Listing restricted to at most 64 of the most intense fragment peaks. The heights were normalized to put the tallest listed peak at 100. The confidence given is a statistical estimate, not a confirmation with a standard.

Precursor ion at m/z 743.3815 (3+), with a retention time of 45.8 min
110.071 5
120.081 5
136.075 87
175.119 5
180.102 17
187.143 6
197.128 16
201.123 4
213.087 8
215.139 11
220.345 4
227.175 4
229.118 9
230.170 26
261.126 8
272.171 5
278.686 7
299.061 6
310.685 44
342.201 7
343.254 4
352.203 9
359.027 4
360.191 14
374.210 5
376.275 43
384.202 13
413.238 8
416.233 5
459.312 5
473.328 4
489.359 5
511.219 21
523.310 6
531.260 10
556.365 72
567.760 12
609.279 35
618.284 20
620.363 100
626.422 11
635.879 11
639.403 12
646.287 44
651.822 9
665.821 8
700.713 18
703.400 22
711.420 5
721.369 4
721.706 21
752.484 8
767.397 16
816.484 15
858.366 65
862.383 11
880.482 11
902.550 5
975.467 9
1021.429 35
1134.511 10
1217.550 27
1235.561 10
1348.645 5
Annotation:
y(1)	376.275
y(2)	523.310
y(3)	620.363
y(3)²⁺	310.685
y(4)	767.397
y(4)²⁺	384.202
y(5)	880.482
b(2)	416.233
b(3)	531.260
b(4)	646.287
b(6)	858.366
b(7)	1021.429
b(8)	1134.511
b(9)	1235.561
b(10)	1348.645
y(2)-CH4SO	459.312
y(3)-CH4SO	556.365
y(3)-CH4SO²⁺	278.686
y(4)-CH4SO	703.400
y(4)-CH4SO²⁺	352.203
y(5)-CH4SO	816.484
b(9)-H2O	1217.550
LT-CO internal	187.143
LT-H2O internal	197.128
DP internal	213.087
LT internal	215.139
II internal	227.175
IM[Oxidation] internal	261.126
IIM[Oxidation] internal	374.210
imm Y	136.075
whole tag	230.170
Top candidate: [TMT6plex]-GEDDPDYLTIIM[Oxidation]PM[Oxidation]K[TMT6plex]
Estimated confidence: very high, 99%
Modifications: a TMT 6/10/11-plex tag on the N-terminus, oxidation on M12, oxidation on M14 and a TMT 6/10/11-plex tag on K15; Elemental formula: C92[13C]8H160N18[15N]2O32S2; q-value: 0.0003; Protein: Beta sliding clamp (DQK91_03980, A0A6P1ZNG6); Neutral mass: 2227.123 Da; Order taken from the database: G1-E2, P5-D6

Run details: Taxon: Oceanidesulfovibrio marinus. Sample conditions: run type: fraction series; strain: CS1; material: cells. Enzymatic digestion was performed using trypsin. Instrument = Q Exactive Plus; fragmentation = HCD.